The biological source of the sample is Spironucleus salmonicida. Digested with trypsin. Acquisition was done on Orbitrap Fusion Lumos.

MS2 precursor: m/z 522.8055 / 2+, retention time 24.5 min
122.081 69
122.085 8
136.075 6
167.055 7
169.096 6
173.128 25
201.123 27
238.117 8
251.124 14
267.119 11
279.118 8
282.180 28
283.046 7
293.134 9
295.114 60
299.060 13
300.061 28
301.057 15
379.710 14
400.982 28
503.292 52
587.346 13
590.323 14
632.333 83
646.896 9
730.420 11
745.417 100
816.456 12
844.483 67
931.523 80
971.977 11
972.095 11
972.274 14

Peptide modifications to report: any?
No, there is none to report.

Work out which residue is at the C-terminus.
R, arginine.

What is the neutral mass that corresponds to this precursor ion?
Using (m/z − 1.00728) × 2, the mass is 1043.596 Da.

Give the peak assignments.
503.292 -> y_4, 632.333 -> y_5, 745.417 -> y_6, 844.483 -> y_7, 931.523 -> y_8, 201.123 -> b_2, 282.180 -> b_3-H2O, 173.128 -> a_2

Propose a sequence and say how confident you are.
ISVLESQLR
ID confidence: very high
Alternatives: n/a

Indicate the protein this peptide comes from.
Dynein heavy chain (SS50377_13758, V6LR57), residues 1450 to 1458.